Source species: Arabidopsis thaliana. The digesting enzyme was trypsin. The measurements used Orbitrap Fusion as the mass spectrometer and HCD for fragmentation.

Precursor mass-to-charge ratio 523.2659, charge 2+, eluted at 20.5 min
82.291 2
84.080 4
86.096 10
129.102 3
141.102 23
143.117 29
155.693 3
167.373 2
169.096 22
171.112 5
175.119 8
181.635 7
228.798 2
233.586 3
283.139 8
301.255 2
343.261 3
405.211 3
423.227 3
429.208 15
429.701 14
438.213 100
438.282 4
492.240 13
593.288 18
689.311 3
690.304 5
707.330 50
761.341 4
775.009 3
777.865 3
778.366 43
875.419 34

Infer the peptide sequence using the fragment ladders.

The neutral mass is 1044.517 Da for the 2+ precursor at m/z 523.2659.

Reading the y ions from the C-terminus, with water plus a proton (19.018) as the start:
y1 175.119: +156.101 = R
y3 405.211: +230.092 = perhaps E + T, or M + V (order unknown)
y4 492.240: +87.029 = S
y5 593.288: +101.048 = T
y6 707.330: +114.042 = N
y7 778.366: +71.036 = A
y8 875.419: +97.053 = P
Going from the last y ion to the whole peptide (MH+): 170.11 = perhaps A + V, or G + L/I (order unknown)

From these steps alone: (170.11 Da)PANTS(230.092 Da)R.

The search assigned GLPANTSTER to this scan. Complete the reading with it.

GL weighs 170.106, for the gap of 170.11.
TE weighs 230.090, for the gap of 230.092.
The whole peptide comes to 1044.520 Da, against 1044.517 measured.

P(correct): 0.99
Fragment assignments: 175.12 y1, 405.21 y3, 492.24 y4, 593.29 y5, 707.33 y6, 778.37 y7, 875.42 y8, 438.21 y8²⁺, 171.11 b2, 690.30 y6-NH3, 761.34 y7-NH3, 429.21 y8-H2O²⁺, 429.70 y8-NH3²⁺, 143.12 a2, 141.10 internal PA-CO, 169.10 internal PA, 283.14 internal PAN, 86.10 Imm-L/I